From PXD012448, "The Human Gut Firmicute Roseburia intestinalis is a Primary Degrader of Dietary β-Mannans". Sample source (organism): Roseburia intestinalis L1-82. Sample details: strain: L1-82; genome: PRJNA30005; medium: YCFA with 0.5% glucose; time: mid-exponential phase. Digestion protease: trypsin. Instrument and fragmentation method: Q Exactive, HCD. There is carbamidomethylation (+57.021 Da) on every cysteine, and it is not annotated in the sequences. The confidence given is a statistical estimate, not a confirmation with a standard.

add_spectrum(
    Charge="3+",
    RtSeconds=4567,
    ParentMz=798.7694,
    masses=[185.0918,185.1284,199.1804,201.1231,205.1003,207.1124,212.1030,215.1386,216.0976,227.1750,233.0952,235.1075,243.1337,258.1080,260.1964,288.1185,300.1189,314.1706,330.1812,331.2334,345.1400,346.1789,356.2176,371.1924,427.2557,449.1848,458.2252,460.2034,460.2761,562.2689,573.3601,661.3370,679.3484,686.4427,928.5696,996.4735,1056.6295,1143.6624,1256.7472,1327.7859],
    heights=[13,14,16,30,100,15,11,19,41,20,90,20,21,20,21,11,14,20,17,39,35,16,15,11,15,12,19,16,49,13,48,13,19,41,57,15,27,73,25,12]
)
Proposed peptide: TMLSFVTTDAAISQELLLEALK [very high]
Modifications: none
Molecular formula: C107H180N24O35S
Intensity explained: 92%
Cleavages seen: 14 of 21
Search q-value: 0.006
From protein: Arginine biosynthesis bifunctional protein ArgJ (argJ, C7GEI1)
Residues: 208-229
Protein's organism: Roseburia intestinalis
Precursor neutral mass: 2393.286 Da
Termini: one end was not made by the enzyme
Matched peaks: 185.1284 is internal AI | 199.1804 is internal LL-CO | 201.1231 is internal LS | 205.1003 is a(2) | 207.1124 is internal SF-CO | 215.1386 is internal EL-CO | 216.0976 is internal SQ | 227.1750 is internal LL | 233.0952 is b(2) | 235.1075 is internal SF | 243.1337 is internal EL | 258.1080 is internal QE | 260.1964 is y(2) | 288.1185 is internal TDA | 314.1706 is internal LEA | 331.2334 is y(3) | 345.1400 is internal SQE | 346.1789 is b(3) | 356.2176 is internal ELL | 371.1924 is internal QEL | 427.2557 is internal LLEA | 458.2252 is internal ISQE | 460.2761 is y(4) | 562.2689 is b(5)-H2O | 573.3601 is y(5) | 661.3370 is b(6)-H2O | 679.3484 is b(6) | 686.4427 is y(6) | 928.5696 is y(8) | 996.4735 is b(9) | 1056.6295 is y(9) | 1143.6624 is y(10) | 1256.7472 is y(11) | 1327.7859 is y(12)